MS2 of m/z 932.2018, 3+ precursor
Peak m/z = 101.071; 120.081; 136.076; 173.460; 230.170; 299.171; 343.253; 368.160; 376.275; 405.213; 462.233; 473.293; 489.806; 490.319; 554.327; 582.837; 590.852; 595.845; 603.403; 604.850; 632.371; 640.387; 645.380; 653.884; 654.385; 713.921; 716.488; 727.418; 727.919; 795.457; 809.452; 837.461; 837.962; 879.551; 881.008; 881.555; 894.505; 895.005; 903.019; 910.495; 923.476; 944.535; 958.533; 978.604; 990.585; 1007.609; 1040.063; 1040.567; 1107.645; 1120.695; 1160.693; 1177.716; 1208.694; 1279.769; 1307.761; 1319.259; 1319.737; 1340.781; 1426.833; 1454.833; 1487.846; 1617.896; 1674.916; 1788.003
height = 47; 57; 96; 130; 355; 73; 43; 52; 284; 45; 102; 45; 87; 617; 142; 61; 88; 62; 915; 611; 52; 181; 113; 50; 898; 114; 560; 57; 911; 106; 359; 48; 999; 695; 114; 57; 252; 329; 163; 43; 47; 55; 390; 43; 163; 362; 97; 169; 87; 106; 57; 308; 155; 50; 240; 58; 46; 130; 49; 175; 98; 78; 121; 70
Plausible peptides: {"[TMT6plex]-VK[TMT6plex]YEETVFYGLQYILNK[TMT6plex]": "99%"}
Molecular formula: C125[13C]12H211N24[15N]3O34
Mass error: -3.2 ppm
Explained intensity: 89%
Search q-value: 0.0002
Species: Homo sapiens
Observed mass: 2793.584 Da
Order taken from the database: V1-E4
Assigned peaks: 376.275: y1, 490.319: y2, 603.403: y3, 716.488: y4, 879.551: y5, 1007.609: y6, 1120.695: y7, 1177.716: y8, 1340.781: y9, 1487.846: y10, 978.604: b4, 489.806: b4++, 1107.645: b5, 554.327: b5++, 1208.694: b6, 604.850: b6++, 1307.761: b7, 654.385: b7++, 1454.833: b8, 727.919: b8++, 1617.896: b9, 809.452: b9++, 1674.916: b10, 837.962: b10++, 1788.003: b11, 894.505: b11++, 958.533: b12++, 1040.063: b13++, 473.293: y2-NH3, 990.585: y6-NH3, 1160.693: y8-NH3, 595.845: b6-H2O++, 645.380: b7-H2O++, 1279.769: a7, 1426.833: a8, 299.171: int. GLQ, 368.160: int. FYG, 405.213: int. LQY, 462.233: int. YGLQ, 101.071: immonium Q, 120.081: immonium F, 136.076: immonium Y, 230.170: whole tag, 895.005: b11++ isotope, 1040.567: b13++ isotope

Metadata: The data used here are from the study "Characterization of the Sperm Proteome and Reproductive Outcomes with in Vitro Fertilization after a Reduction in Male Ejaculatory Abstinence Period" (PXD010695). The sample is from Homo sapiens. The sample: material: sperm from semen; clinical group: normal. The proteins were cleaved with trypsin. Peptides were fragmented with HCD and the spectra were recorded on Orbitrap Fusion.